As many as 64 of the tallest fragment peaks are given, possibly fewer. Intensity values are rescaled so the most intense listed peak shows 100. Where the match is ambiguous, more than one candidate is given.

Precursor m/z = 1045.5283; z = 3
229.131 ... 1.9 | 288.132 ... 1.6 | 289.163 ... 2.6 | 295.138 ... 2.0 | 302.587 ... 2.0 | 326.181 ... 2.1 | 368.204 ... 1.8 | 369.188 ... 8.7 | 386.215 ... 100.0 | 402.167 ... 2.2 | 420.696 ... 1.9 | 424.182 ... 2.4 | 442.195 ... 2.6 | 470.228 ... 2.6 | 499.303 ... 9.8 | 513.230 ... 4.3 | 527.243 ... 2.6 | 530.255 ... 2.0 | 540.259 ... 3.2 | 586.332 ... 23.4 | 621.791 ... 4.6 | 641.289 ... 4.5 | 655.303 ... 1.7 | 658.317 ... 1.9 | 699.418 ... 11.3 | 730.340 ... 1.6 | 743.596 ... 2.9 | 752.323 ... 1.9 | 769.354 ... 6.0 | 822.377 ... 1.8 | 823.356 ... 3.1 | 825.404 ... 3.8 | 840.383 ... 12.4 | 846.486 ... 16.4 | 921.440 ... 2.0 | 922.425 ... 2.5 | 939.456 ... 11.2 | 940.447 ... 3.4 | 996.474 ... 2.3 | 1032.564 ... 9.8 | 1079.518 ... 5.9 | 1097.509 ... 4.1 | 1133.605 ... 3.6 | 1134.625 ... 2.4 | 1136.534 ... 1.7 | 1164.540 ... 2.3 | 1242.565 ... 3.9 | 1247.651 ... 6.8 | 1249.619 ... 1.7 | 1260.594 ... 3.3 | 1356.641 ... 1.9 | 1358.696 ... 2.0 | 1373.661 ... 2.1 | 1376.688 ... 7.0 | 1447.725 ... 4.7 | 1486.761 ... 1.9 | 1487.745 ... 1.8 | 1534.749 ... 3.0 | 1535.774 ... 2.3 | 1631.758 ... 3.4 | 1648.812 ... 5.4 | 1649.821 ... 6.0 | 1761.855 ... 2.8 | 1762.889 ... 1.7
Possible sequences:
1) NPTEAQQAVGTYLINSAENTWFISIPGGR (prob. 0.99)
Modified residues: none
Elemental formula: C139H212N38O45
Explained intensity: 85%
Bond coverage: 23 of 28
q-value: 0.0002
Neutral mass: 3133.563 Da
Fragment annotation:
mz,ion
289.163,y3
295.138,b3-H2O
368.204,y4-H2O
369.188,y4-NH3
386.215,y4
424.182,b4-H2O
442.195,b4
499.303,y5
513.230,b5
527.243,internal-PTEAQ
586.332,y6
641.289,b6
655.303,internal-PTEAQQ
699.418,y7
752.323,b7-NH3
769.354,b7
822.377,b8-H2O
823.356,b8-NH3
840.383,b8
846.486,y8
921.440,b9-H2O
922.425,b9-NH3
939.456,b9
996.474,b10
1032.564,y9
1079.518,b11-H2O
1097.509,b11
1133.605,y10
1242.565,b12-H2O
1247.651,y11
1260.594,b12
1356.641,b13-NH3
1358.696,y12-H2O
1373.661,b13
1376.688,y12
1447.725,y13
1486.761,b14
1534.749,y14
1631.758,y15-NH3
1648.812,y15
1649.821,y15 13C

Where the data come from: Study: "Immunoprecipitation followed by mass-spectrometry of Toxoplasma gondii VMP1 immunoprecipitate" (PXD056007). Origin (species): Toxoplasma gondii RH. Sample details: strain: RH TIR1; material: tachyzoites grown in human foreskin fibroblasts; genotype: parental (RHTIR1); treatment: no auxin (IAA); time: 48 h post-infection; extract: anti-HA immunoprecipitate. Peptides were generated by digestion with trypsin. The peptide ions were fragmented by HCD; the mass spectrometer was Q Exactive HF.